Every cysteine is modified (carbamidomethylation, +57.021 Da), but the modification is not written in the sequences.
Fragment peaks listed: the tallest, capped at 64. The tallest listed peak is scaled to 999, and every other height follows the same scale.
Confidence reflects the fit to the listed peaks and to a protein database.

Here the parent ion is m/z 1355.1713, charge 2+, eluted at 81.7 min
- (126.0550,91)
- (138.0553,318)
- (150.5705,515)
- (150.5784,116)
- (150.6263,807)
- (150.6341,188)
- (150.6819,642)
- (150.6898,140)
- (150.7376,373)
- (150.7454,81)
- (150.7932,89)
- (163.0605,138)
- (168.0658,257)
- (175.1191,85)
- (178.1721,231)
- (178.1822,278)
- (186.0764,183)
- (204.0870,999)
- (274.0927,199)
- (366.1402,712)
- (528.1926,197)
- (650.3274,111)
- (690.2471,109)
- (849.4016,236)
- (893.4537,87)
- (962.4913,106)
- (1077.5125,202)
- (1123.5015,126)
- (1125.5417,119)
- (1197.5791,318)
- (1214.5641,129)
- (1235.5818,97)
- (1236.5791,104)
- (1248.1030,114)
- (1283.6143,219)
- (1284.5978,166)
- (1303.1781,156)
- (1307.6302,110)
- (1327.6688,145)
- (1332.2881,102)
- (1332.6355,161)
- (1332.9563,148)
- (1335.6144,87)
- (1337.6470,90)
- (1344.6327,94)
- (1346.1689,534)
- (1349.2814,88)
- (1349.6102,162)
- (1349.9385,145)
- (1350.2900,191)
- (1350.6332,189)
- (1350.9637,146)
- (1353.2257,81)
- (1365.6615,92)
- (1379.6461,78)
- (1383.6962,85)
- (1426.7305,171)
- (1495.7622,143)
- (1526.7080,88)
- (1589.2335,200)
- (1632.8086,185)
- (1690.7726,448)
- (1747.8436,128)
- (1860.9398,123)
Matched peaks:
175.1191 y1+
650.3274 y5+
893.4537 y8+
1125.5417 y10+
1283.6143 y12+
1495.7622 y14+
1632.8086 y15+
1747.8436 y16+
1860.9398 y17+
1197.5791 y22++
1248.1030 y23++
849.4016 b8+
962.4913 b9+
1077.5125 b10+
1214.5641 b11+
1327.6688 b12+
1426.7305 b13+
1365.6615 y13-NH3+
1346.1689 precursor-H2O++
Shortlist: {"LTTPTYGDLN(+0.98)HLVSATMSGVTTCLR": "99%"}
Theoretical neutral mass: 2708.3150 Da; Intensity explained: 25%; Order not fixed by the main ion series: L1-T2, P4-D8, S14-A15, T16-M17, S18-V20, T21-L24

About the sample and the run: Sample details: organism: Mus musculus; material: brain; treatment: hexosaminidase. The protease used was trypsin. Note that the data were acquired on Orbitrap Fusion Lumos with HCD fragmentation.